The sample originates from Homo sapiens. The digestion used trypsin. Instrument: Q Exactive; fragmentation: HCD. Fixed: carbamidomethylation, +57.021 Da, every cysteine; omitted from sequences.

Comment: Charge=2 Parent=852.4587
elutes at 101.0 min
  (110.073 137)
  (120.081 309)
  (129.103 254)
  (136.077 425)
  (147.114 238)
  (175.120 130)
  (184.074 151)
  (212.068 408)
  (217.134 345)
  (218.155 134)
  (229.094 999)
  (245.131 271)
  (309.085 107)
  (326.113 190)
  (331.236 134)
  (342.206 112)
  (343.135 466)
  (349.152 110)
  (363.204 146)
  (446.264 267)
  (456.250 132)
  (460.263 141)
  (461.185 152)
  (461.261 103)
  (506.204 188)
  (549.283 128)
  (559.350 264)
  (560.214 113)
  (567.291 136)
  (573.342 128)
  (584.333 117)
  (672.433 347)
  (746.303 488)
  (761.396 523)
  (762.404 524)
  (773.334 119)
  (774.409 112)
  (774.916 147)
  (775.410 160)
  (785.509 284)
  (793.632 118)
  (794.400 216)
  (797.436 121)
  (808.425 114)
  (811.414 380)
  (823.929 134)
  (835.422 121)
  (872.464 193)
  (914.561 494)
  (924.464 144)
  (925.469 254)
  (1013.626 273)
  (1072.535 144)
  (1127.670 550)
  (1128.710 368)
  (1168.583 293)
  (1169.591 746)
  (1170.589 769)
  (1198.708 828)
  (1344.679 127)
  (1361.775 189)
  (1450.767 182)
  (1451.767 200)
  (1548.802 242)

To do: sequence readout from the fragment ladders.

From precursor m/z 852.4587 and charge 2+, the neutral mass comes to 1702.903 Da.

We read the y series from the C-terminus, starting from water plus a proton (19.018):
y1 147.114: +128.096 = K
y2 218.155: +71.041 = A
y3 331.236: +113.081 = L/I
y4 446.264: +115.028 = D
y5 559.350: +113.086 = L/I
y6 672.433: +113.083 = L/I
y7 785.509: +113.076 = L/I
y8 914.561: +129.052 = E
y9 1013.626: +99.065 = V
y10 1127.670: +114.044 = N
y11 1198.708: +71.038 = A
y12 1361.775: +163.067 = Y
From the last y ion to the intact peptide (MH+): 342.14 = an open gap

b series read N-terminus first; origin at a proton (1.007):
b2 229.094: +228.087 = perhaps M + P, or N + N (order unknown)
b3 343.135: +114.041 = N
b4 506.204: +163.069 = Y

What the steps support is {228.087}NYANVELLLDLAK; they leave the rest open. L = Leu or Ile.

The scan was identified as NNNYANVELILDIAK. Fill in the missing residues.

228.087 Da is NN, whose residues add up to 228.086.
The whole peptide comes to 1702.889 Da, against 1702.903 measured.

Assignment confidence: 99%
Peak assignments:
129.10  y1-H2O
136.08  imm. Y
147.11  y1
212.07  b2-NH3
218.16  y2
229.09  b2
326.11  b3-NH3
331.24  y3
342.21  VEL internal
343.14  b3
349.15  NYA internal
446.26  y4
456.25  NVEL internal
506.20  b4
559.35  y5
560.21  b5-NH3
672.43  y6
773.33  b7-NH3
785.51  y7
914.56  y8
1013.63  y9
1127.67  y10
1198.71  y11
1361.78  y12